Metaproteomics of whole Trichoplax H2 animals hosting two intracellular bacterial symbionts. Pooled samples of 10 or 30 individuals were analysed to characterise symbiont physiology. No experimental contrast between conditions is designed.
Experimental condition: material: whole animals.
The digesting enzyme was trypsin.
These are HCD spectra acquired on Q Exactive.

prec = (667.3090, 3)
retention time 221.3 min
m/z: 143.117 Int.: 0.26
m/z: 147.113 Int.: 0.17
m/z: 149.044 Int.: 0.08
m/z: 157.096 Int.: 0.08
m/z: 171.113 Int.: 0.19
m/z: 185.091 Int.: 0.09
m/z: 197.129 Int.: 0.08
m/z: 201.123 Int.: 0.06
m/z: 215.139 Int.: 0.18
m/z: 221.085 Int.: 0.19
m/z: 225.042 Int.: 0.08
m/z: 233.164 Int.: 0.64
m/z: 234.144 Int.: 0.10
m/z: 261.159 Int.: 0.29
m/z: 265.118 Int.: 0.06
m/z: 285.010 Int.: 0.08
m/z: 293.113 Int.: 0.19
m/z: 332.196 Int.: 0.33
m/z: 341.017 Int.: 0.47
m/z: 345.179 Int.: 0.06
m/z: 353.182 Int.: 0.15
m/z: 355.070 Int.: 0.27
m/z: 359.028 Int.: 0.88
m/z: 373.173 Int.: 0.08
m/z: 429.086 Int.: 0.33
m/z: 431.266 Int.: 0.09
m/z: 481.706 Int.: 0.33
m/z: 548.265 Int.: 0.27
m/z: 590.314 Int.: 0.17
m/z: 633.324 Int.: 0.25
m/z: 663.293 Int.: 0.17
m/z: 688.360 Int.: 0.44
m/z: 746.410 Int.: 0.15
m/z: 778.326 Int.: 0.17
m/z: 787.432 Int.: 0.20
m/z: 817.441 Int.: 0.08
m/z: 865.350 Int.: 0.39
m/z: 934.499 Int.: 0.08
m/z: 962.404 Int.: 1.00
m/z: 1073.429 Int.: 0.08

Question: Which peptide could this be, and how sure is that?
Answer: FIAVSDIYEPSDDGQESK
Confidence in the match: secure, 99%

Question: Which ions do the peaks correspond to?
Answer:
* 143.12 = int AV-CO
* 147.11 = y1
* 157.10 = int PS-CO
* 171.11 = int AV
* 185.09 = int PS
* 233.16 = a2
* 234.14 = y2
* 261.16 = b2
* 265.12 = int YE-CO
* 293.11 = int YE
* 332.20 = b3
* 345.18 = y3-H2O
* 373.17 = int AVSD
* 431.27 = b4
* 481.71 = y9^2
* 548.27 = y5
* 633.32 = b6
* 663.29 = y6
* 746.41 = b7
* 778.33 = y7
* 865.35 = y8
* 962.40 = y9
* 1073.43 = y10-H2O

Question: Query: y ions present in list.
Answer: y1, y2, y5, y6, y7, y8 and y9.

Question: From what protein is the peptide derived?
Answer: Rab GDP dissociation inhibitor (TRIADDRAFT_35792, B3RUT3, Trichoplax adhaerens), residues 379 to 396.

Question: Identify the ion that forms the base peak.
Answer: m/z 962.404 is assigned as y9, that is, the last 9 residues (PSDDGQESK), charge 1+.